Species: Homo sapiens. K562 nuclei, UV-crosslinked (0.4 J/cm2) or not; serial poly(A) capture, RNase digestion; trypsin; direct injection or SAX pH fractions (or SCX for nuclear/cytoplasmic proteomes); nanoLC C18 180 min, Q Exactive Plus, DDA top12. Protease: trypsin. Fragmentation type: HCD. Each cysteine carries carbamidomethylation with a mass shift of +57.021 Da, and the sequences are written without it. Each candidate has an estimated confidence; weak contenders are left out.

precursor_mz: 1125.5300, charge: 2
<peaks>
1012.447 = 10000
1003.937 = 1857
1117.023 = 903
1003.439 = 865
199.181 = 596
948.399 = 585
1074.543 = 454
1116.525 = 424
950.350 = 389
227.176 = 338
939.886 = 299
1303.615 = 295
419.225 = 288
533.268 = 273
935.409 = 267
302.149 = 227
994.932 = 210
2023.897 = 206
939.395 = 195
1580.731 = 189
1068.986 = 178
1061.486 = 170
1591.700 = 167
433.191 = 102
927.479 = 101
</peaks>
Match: IIPGFMCQGGDFTRHNGTGGK [99%]
Modified residues: only the fixed ones; Calculated mass: 2249.0470 Da; Precursor error: -0.7 ppm; Matched intensity: 91%; From protein: Peptidyl-prolyl cis-trans isomerase A (PPIA, P62937); Species: Homo sapiens; Precursor neutral mass: 2249.045 Da; Residues whose order the peaks leave open: P3-G4, F5-M6, C7-Q8, T13-R14, G17-K21
Annotation: 199.181 [a2+], 227.176 [b2+], 302.149 [int(PGF)], 419.225 [y5+], 433.191 [int(PGFM)], 533.268 [y6+], 927.479 [y9+], 935.409 [y17++], 1003.439 [y19-H2O++], 1003.937 [y19-NH3++], 1012.447 [y19++], 1061.486 [b10+], 1068.986 [y20++], 1074.543 [y10+], 1116.525 [precursor-H2O++], 1117.023 [precursor-NH3++], 1303.615 [y13+], 1580.731 [b14+], 1591.700 [y15+], 2023.897 [y19+]